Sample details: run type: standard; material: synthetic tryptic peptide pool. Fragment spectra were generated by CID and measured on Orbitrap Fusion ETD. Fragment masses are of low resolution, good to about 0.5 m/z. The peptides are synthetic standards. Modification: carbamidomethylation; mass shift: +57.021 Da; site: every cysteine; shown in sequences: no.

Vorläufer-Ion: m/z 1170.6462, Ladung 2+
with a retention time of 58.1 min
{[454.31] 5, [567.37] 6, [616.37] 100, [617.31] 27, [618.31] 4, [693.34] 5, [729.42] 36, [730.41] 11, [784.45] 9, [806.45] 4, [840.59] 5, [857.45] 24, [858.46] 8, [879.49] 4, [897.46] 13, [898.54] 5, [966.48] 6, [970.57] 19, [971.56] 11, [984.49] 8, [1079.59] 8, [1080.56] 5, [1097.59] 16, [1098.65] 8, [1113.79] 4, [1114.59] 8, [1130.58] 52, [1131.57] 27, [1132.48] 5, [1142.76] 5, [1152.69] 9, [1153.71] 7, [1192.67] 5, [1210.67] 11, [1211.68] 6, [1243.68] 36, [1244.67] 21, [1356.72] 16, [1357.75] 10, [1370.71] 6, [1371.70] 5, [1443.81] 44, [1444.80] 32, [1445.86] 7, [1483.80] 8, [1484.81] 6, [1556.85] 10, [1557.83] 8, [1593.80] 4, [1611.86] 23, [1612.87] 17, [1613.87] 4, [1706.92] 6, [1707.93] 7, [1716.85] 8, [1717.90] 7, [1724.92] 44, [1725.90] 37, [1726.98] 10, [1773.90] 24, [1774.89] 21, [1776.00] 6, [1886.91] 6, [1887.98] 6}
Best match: IPTAALGCISLLCLQLPGSLSR (secure, 99%)
PTMs: only the fixed ones
Molecular formula: C102H178N28O30S2
Precursor error: +3.1 ppm
Share of listed intensity explained: 91%
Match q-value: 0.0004
Fragment matches:
{[454.31] 5 [b5+], [567.37] 6 [b6+], [616.37] 100 [y6+], [617.31] 27 [y6+ iso1], [618.31] 4 [unassigned], [693.34] 5 [unassigned], [729.42] 36 [y7+], [730.41] 11 [y7+ iso1], [784.45] 9 [b8+], [806.45] 4 [unassigned], [840.59] 5 [y8-NH3+], [857.45] 24 [y8+], [858.46] 8 [y8+ iso1], [879.49] 4 [b9-H2O+], [897.46] 13 [b9+], [898.54] 5 [b9+ iso1], [966.48] 6 [b10-H2O+], [970.57] 19 [y9+], [971.56] 11 [y9+ iso1], [984.49] 8 [b10+], [1079.59] 8 [b11-H2O+], [1080.56] 5 [unassigned], [1097.59] 16 [b11+], [1098.65] 8 [b11+ iso1], [1113.79] 4 [unassigned], [1114.59] 8 [y21++], [1130.58] 52 [y10+], [1131.57] 27 [y10+ iso1], [1132.48] 5 [unassigned], [1142.76] 5 [unassigned], [1152.69] 9 [unassigned], [1153.71] 7 [unassigned], [1192.67] 5 [b12-H2O+], [1210.67] 11 [b12+], [1211.68] 6 [b12+ iso1], [1243.68] 36 [y11+], [1244.67] 21 [y11+ iso1], [1356.72] 16 [y12+], [1357.75] 10 [y12+ iso1], [1370.71] 6 [b13+], [1371.70] 5 [b13+ iso1], [1443.81] 44 [y13+], [1444.80] 32 [y13+ iso1], [1445.86] 7 [unassigned], [1483.80] 8 [b14+], [1484.81] 6 [b14+ iso1], [1556.85] 10 [y14+], [1557.83] 8 [y14+ iso1], [1593.80] 4 [b15-H2O+], [1611.86] 23 [b15+], [1612.87] 17 [b15+ iso1], [1613.87] 4 [unassigned], [1706.92] 6 [b16-H2O+], [1707.93] 7 [unassigned], [1716.85] 8 [y15+], [1717.90] 7 [y15+ iso1], [1724.92] 44 [b16+], [1725.90] 37 [b16+ iso1], [1726.98] 10 [unassigned], [1773.90] 24 [y16+], [1774.89] 21 [y16+ iso1], [1776.00] 6 [unassigned], [1886.91] 6 [y17+], [1887.98] 6 [y17+ iso1]}